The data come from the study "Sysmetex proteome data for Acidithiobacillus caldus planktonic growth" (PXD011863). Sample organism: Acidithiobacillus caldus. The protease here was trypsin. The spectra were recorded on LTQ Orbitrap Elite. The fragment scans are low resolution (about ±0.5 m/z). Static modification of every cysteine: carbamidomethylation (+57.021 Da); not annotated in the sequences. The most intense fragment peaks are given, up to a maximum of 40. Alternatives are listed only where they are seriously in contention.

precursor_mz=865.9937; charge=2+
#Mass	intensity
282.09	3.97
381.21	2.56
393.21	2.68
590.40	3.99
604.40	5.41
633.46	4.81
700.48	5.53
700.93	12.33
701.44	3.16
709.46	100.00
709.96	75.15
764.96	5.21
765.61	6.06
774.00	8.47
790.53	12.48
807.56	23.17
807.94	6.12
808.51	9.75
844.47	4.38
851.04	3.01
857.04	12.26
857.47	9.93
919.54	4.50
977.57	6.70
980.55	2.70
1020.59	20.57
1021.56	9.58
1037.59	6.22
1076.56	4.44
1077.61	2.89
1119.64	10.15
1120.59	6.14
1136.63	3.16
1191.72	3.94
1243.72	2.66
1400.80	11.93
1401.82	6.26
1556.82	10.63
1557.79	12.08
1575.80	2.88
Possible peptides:
1. LAEPLAVTESLLYRR (confident)
Mods: none | Molecular formula: C78H131N21O23 | Precursor error: +0.1 ppm | Intensity explained: 63% | Cleavages seen: 8 of 14 | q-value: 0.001 | Precursor neutral mass: 1729.973 Da | Stretches of unproven order: L1-A2, P4-L5, T8-E9, S10-Y13
Explained peaks:
393.21  b4-H2O
590.40  y4-NH3
604.40  y10²⁺
700.48  y12-H2O²⁺
709.46  y12²⁺
764.96  y13-H2O²⁺
774.00  y13²⁺
790.53  y6-NH3
807.56  y6
857.04  prec-H2O²⁺
919.54  y7-NH3
1020.59  y8-NH3
1021.56  y8-NH3+i
1037.59  y8
1119.64  y9-NH3
1120.59  y9-NH3+i
1136.63  y9
1400.80  b13
1401.82  b13+i
1556.82  b14
1557.79  b14+i